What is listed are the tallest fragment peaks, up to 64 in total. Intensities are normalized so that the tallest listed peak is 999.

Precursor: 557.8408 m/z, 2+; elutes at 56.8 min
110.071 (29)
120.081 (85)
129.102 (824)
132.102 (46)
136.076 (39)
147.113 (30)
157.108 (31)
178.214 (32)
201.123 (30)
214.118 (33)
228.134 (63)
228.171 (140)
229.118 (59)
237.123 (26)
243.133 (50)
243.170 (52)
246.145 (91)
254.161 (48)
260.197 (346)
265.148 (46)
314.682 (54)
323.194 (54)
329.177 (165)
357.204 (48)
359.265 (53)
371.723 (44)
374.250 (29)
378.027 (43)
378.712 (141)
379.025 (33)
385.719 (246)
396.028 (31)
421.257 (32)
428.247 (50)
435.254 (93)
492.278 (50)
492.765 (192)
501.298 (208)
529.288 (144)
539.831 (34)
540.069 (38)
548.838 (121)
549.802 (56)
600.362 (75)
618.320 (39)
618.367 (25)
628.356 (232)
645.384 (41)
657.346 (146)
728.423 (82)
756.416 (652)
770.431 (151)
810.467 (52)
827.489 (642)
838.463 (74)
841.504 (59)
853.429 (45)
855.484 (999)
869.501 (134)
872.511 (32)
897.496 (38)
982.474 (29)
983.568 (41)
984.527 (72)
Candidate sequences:
  RPFQVQVKL (0.99)
Explained intensity: 54%; Cleavages seen: 6 of 8; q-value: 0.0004; Protein match: Bile acid-CoA:amino acid N-acyltransferase (BAAT, Q14032); Residues: 99-107; Species: Homo sapiens; Residues the ladder does not order: R1-P2, F3-Q4
Fragment matches:
110.071 (29) "none"
120.081 (85) "imm(F)"
129.102 (824) "none"
132.102 (46) "y(1)+"
136.076 (39) "none"
147.113 (30) "none"
157.108 (31) "none"
178.214 (32) "none"
201.123 (30) "none"
214.118 (33) "none"
228.134 (63) "int(QV)"
228.171 (140) "int(VK)"
229.118 (59) "none"
237.123 (26) "none"
243.133 (50) "none"
243.170 (52) "y(2)-NH3+"
246.145 (91) "none"
254.161 (48) "b(2)+"
260.197 (346) "y(2)+"
265.148 (46) "b(4)++"
314.682 (54) "b(5)++"
323.194 (54) "none"
329.177 (165) "none"
357.204 (48) "none"
359.265 (53) "y(3)+"
371.723 (44) "none"
374.250 (29) "none"
378.027 (43) "none"
378.712 (141) "b(6)++"
379.025 (33) "none"
385.719 (246) "none"
396.028 (31) "none"
421.257 (32) "none"
428.247 (50) "b(7)++"
435.254 (93) "none"
492.278 (50) "none"
492.765 (192) "none"
501.298 (208) "none"
529.288 (144) "b(4)+"
539.831 (34) "none"
540.069 (38) "none"
548.838 (121) "p-H2O++"
549.802 (56) "none"
600.362 (75) "a(5)+"
618.320 (39) "none"
618.367 (25) "none"
628.356 (232) "b(5)+"
645.384 (41) "none"
657.346 (146) "none"
728.423 (82) "a(6)+"
756.416 (652) "b(6)+"
770.431 (151) "none"
810.467 (52) "none"
827.489 (642) "a(7)+"
838.463 (74) "b(7)-NH3+"
841.504 (59) "none"
853.429 (45) "none"
855.484 (999) "b(7)+"
869.501 (134) "none"
872.511 (32) "none"
897.496 (38) "none"
982.474 (29) "none"
983.568 (41) "none"
984.527 (72) "none"

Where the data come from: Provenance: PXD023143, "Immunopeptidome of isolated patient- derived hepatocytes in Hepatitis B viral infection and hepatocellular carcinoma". The sample derives from Homo sapiens. The peptides were measured without protease digestion. Instrument: Orbitrap Fusion Lumos (fragmentation by HCD).